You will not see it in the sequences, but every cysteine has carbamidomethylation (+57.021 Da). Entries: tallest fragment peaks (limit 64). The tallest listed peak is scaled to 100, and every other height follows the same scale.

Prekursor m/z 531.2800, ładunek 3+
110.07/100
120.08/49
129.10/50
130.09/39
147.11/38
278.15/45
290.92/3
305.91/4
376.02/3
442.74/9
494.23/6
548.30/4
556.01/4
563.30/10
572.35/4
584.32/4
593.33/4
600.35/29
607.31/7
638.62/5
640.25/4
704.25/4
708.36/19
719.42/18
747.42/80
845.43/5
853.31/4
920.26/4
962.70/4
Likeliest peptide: SRVVSAFHTISEMK, 99%
PTMs: none | Molecular formula: C69H114N20O21S | Monoisotopic mass: 1590.8188 Da | Precursor mass error: -0.4 ppm | Explained intensity: 90% | Bonds covered: 8 of 13 | Species: Nitrososphaera viennensis | Neutral mass: 1590.818 Da | Residues the ladder does not order: S1-A6
Matched peaks:
110.07/100 = imm. H
120.08/49 = imm. F
129.10/50 = y1-H2O
130.09/39 = y1-NH3
147.11/38 = y1
278.15/45 = y2
290.92/3 = ?
305.91/4 = ?
376.02/3 = ?
442.74/9 = b8 2+
494.23/6 = y4
548.30/4 = ?
556.01/4 = ?
563.30/10 = ?
572.35/4 = a6
584.32/4 = b11-H2O 2+
593.33/4 = b11 2+
600.35/29 = b6
607.31/7 = y5
638.62/5 = ?
640.25/4 = ?
704.25/4 = ?
708.36/19 = y6
719.42/18 = a7
747.42/80 = b7
845.43/5 = y7
853.31/4 = ?
920.26/4 = ?
962.70/4 = ?

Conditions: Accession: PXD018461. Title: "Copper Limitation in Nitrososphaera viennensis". The specimen is from Nitrososphaera viennensis EN76. Sample conditions: strain: EN76; material: cells; treatment: copper limitation (TETA chelator); time: 13 days; extract: TRIzol protein extract. The proteins had been digested by trypsin. Tandem mass spectra were obtained on Q Exactive Plus. Multiply charged fragments may be listed at their singly charged m/z, since the data were charge-deconvoluted.